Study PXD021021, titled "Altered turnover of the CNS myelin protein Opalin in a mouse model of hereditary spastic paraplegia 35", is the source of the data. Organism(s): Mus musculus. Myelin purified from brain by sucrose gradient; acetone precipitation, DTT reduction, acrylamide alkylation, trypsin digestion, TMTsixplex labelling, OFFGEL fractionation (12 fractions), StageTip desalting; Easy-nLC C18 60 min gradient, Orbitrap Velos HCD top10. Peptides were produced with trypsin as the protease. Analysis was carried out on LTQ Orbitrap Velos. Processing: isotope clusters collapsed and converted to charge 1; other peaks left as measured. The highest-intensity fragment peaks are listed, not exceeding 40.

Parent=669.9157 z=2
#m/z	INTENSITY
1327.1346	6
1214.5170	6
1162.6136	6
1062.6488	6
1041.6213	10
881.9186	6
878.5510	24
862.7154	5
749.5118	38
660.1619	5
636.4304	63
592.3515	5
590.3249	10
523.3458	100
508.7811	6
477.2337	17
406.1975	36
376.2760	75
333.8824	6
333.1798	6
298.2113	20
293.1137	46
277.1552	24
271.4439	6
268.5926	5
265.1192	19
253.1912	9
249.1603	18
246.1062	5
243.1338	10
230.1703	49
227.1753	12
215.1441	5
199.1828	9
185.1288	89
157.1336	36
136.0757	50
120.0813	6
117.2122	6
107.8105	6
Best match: IAIYELLFK[TMT6plex]
Assignment confidence: confident
PTMs: a TMT 6/10/11-plex tag on K9
Monoisotopic mass: 1337.8162 Da
Error: +0.5 ppm
Matched intensity: 88%
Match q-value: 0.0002
Residues the ladder does not order: I1-A2
Assignments:
| m/z | ion |
|---|---|
| 523.3458 | y2 |
| 185.1288 | b2 |
| 376.2760 | y1 |
| 636.4304 | y3 |
| 136.0757 | imm Y |
| 230.1703 | intact tag |
| 293.1137 | internal-YE |
| 749.5118 | y4 |
| 406.1975 | internal-IYE |
| 157.1336 | a2 |
| 277.1552 | internal-IY |
| 878.5510 | y5 |
| 298.2113 | b3 |
| 265.1192 | internal-YE-28 |
| 249.1603 | internal-IY-28 |
| 477.2337 | internal-AIYE |
| 227.1753 | internal-LL |
| 1041.6213 | y6 |
| 243.1338 | internal-EL |
| 590.3249 | b5 |
| 199.1828 | internal-LL-28 |
| 120.0813 | imm F |